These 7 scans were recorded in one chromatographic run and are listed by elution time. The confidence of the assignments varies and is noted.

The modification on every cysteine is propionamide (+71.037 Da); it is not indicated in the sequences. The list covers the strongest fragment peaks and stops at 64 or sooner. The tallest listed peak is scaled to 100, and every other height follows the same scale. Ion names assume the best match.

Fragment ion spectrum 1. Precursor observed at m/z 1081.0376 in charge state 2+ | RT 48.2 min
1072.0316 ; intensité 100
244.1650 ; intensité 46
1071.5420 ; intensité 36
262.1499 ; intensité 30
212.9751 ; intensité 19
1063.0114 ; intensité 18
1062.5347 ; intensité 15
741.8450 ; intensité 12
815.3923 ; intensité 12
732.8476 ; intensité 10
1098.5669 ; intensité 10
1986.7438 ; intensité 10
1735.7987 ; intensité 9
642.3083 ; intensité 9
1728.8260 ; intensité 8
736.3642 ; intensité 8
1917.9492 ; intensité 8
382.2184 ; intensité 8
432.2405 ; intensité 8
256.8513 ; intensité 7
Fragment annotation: 244.1650 y2 | 382.2184 b3 | 432.2405 y4 | 732.8476 b13-H2O^2 | 736.3642 b6 | 741.8450 b13^2 | 815.3923 b14^2 | 1071.5420 precursor-H2O^2 | 1072.0316 precursor-NH3^2 | 1728.8260 b15 | 1917.9492 y17-NH3
Possible peptides:
#1 QPRPQEAAEFQAEFVSTPK selected as M+1, 0.85
Molecular formula: C96H146N26O31
Calculated mass: 2159.0647 Da
Precursor neutral mass: 2160.061 Da (M+1 peak)
Order not shown by the fragments: Q1-R3, P4-E6, A7-E13, S16-T17, P18-K19

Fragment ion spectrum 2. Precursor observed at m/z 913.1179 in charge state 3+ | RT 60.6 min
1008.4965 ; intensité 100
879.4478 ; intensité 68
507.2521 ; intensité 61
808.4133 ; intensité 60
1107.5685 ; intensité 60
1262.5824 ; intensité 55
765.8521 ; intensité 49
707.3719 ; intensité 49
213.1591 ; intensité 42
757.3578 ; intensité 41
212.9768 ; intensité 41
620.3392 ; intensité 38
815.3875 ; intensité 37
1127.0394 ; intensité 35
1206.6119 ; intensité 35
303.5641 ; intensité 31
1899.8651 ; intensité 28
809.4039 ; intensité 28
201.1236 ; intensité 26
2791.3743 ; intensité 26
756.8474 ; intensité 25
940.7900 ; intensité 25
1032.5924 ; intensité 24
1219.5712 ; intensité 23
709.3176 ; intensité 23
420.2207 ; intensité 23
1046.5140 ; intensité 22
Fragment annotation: 201.1236 int(LS) | 213.1591 b2 | 420.2207 y4 | 507.2521 y5 | 620.3392 y6 | 707.3719 y7 | 756.8474 b15-H2O^2 | 765.8521 b15^2 | 808.4133 y8 | 815.3875 b16^2 | 879.4478 y9 | 1008.4965 y10 | 1107.5685 y11 | 1206.6119 y12 | 1262.5824 y25^2
Possible peptides:
#1 VLSGQDSEDRGGLSEVVEATSLSSGTR selected as M+1, 0.90
Molecular formula: C110H186N34O47
Calculated mass: 2735.3210 Da
Precursor neutral mass: 2736.332 Da (M+1 peak)
Order not shown by the fragments: V1-L2, S3-E15, S24-R27

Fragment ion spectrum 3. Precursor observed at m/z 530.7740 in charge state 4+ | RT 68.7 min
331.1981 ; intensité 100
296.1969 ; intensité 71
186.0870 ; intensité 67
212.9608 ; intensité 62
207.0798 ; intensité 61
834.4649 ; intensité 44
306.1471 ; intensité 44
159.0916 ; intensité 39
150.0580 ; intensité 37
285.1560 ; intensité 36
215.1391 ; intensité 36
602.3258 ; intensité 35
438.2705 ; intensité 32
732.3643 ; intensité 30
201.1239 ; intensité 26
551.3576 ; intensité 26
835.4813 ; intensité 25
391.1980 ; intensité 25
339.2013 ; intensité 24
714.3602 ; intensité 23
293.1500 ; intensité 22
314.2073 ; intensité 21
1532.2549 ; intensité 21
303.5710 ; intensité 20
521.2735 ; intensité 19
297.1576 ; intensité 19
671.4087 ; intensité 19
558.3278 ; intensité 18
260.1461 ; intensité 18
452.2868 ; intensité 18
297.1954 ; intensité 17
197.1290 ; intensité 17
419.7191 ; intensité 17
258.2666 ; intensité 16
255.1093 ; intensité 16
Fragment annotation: 197.1290 b2-H2O | 215.1391 b2 | 296.1969 b3-H2O | 314.2073 b3 | 331.1981 y3 | 391.1980 int(YLN) | 438.2705 int(LNIP) | 558.3278 y5 | 671.4087 y6 | 834.4649 y7
Possible peptides:
#1 LTVPDDTAANCIYLNIPSK selected as M+1, 0.90
Molecular formula: C93H151N23O31S
Calculated mass: 2118.0667 Da
Precursor neutral mass: 2119.067 Da (M+1 peak)
Order not shown by the fragments: L1-T2, P4-I12, N15-I16, P17-K19

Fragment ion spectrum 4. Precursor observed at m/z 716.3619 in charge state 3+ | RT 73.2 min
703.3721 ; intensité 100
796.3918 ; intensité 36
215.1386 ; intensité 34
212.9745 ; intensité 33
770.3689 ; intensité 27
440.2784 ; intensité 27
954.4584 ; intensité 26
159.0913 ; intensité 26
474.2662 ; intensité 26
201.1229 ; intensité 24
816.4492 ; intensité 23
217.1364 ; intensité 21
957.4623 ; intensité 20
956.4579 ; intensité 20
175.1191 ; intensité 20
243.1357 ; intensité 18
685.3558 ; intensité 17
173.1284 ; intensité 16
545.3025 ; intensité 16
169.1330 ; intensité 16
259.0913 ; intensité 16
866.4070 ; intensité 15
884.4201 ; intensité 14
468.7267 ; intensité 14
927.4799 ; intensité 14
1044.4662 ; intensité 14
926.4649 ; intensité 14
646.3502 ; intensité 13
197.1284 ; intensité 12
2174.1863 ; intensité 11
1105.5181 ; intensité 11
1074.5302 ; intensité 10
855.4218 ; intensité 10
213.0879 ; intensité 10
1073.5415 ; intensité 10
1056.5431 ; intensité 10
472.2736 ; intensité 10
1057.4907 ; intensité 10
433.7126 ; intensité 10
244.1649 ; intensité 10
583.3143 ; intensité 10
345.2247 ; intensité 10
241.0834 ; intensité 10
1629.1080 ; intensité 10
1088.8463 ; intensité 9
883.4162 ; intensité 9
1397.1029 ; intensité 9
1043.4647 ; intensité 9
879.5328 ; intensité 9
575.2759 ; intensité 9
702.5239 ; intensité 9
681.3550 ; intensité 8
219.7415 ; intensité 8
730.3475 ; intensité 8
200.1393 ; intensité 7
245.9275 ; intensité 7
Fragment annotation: 175.1191 y1 | 215.1386 a2 | 243.1357 b2 | 345.2247 y3 | 474.2662 y4 | 545.3025 y5 | 583.3143 b6-H2O | 646.3502 y6 | 685.3558 y7-H2O | 703.3721 y7 | 816.4492 y8 | 927.4799 y9-H2O | 1056.5431 y10-H2O | 1073.5415 b10 | 1074.5302 y10
Possible peptides:
#1 VE(+14.02)SSALELTEEELGTAEAVR, 0.85
Molecular formula: C90H151N23O37
Calculated mass: 2146.0641 Da
Precursor neutral mass: 2146.064 Da
Order not shown by the fragments: V1-E2, S3-E10, A18-V19

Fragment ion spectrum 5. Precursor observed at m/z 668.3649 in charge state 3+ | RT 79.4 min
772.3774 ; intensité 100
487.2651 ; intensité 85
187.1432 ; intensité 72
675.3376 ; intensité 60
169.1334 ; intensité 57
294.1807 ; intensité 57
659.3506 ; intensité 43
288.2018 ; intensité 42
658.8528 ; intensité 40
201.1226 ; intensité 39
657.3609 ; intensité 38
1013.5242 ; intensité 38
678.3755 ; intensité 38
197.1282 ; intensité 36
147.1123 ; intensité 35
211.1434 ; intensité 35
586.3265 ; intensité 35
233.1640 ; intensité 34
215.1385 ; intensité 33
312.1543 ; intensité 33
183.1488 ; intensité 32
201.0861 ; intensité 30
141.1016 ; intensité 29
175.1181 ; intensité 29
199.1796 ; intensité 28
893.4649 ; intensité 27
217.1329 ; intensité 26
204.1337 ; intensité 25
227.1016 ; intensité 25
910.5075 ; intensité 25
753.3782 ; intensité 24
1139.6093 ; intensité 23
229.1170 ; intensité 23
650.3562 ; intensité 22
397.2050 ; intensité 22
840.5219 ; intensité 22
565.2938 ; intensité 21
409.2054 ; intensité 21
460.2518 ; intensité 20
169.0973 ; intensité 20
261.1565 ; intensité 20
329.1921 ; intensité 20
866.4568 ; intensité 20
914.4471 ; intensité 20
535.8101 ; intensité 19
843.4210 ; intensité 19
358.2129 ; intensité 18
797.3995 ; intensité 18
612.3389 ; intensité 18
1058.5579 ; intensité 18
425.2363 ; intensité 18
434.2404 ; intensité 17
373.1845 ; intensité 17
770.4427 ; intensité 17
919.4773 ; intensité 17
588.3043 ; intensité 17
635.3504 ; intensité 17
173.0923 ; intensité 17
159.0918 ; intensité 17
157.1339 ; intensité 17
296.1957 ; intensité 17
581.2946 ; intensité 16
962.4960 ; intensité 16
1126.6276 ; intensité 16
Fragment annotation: 175.1181 y1 | 201.1226 a2 | 229.1170 b2 | 535.8101 b10-H2O^2 | 675.3376 y5 | 772.3774 y6 | 840.5219 b8 | 843.4210 y7 | 914.4471 y8
Possible peptides:
#1 DLLKGSLLFTAAPLEEER selected as M+1, 0.85
Molecular formula: C90H148N22O29
Calculated mass: 2001.0783 Da
Precursor neutral mass: 2002.073 Da (M+1 peak)
Order not shown by the fragments: D1-L2, L3-L8, F9-T10, L14-E17

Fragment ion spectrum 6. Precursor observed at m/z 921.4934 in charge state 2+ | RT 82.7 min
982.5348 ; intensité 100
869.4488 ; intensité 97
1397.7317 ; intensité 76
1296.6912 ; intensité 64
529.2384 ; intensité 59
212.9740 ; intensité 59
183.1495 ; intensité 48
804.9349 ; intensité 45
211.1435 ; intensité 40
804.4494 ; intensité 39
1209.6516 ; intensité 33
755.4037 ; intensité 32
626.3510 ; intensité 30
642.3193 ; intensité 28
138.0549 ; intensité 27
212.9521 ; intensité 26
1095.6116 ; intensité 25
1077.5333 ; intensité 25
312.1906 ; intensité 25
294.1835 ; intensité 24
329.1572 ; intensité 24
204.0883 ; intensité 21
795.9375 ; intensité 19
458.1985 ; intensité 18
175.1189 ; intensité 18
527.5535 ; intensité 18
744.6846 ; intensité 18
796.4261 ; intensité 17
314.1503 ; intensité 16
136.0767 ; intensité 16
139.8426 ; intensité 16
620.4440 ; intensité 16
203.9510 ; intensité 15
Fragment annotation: 175.1189 y1 | 183.1495 int(PL-CO) | 211.1435 int(PL) | 294.1835 int(PLT-H2O) | 312.1906 int(PLT) | 314.1503 b3-H2O | 329.1572 y3 | 458.1985 y4 | 529.2384 y5 | 626.3510 int(PLTSNL) | 642.3193 y6 | 755.4037 y7 | 795.9375 y15-NH3^2 | 804.4494 y15^2 | 869.4488 y8 | 982.5348 y9 | 1095.6116 y10 | 1209.6516 y11 | 1296.6912 y12 | 1397.7317 y13
Possible peptides:
#1 FSPLTSNLINLLAEN(-17.03)GR, 0.75
Precursor neutral mass: 1840.972 Da

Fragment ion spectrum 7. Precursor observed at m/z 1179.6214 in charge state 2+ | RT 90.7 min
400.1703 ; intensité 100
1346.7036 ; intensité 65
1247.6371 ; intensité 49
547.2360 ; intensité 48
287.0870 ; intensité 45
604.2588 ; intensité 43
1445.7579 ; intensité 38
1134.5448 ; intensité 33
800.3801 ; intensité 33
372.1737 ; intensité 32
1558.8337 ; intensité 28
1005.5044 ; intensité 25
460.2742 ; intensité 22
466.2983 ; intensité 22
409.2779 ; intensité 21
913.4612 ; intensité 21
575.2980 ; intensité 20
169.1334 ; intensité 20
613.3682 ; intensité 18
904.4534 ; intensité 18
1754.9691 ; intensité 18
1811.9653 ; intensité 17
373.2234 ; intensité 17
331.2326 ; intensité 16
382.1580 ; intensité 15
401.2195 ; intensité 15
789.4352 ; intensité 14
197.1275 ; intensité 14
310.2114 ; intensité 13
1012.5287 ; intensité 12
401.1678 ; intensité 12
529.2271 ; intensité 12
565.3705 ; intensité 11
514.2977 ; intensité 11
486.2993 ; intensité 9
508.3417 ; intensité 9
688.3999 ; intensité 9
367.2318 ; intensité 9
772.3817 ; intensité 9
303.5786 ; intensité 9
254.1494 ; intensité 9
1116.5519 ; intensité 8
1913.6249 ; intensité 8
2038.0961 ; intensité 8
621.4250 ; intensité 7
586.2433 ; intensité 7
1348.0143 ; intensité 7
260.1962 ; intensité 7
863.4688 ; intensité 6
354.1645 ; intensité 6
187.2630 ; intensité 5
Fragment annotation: 169.1334 int(PV-CO) | 197.1275 int(PV) | 254.1494 int(GPV) | 260.1962 y2 | 287.0870 b2 | 310.2114 int(PVL) | 331.2326 y3 | 367.2318 int(GPVL) | 372.1737 a3 | 382.1580 b3-H2O | 400.1703 b3 | 401.2195 int(FGPV) | 409.2779 int(PVLV) | 460.2742 y4 | 529.2271 b4-H2O | 547.2360 b4 | 575.2980 y5 | 586.2433 b5-H2O | 604.2588 b5 | 772.3817 a7 | 789.4352 y7 | 800.3801 b7 | 904.4534 y8 | 913.4612 b8 | 1005.5044 y9 | 1012.5287 b9 | 1116.5519 y10-H2O | 1134.5448 y10 | 1247.6371 y11 | 1346.7036 y12 | 1445.7579 y13 | 1558.8337 y14 | 1754.9691 y16 | 1811.9653 y17
Possible peptides:
#1 (+27.99)-EEIFGPVLVVLETDTLDEAIK, 0.90
Molecular formula: C107H172N22O37
Calculated mass: 2357.2254 Da
Precursor neutral mass: 2357.228 Da
Order not shown by the fragments: E1-E2, P6-V7, T15-L16, I20-K21

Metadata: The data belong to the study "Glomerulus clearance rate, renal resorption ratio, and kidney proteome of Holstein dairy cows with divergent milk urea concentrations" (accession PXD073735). Species sampled: Bos taurus. Sample conditions: strain: German Holstein; material: kidney cortex and medulla; medium: total mixed ration, 15% crude protein. The protein sample was treated with trypsin for digestion. Note that the instrument was Q Exactive HF.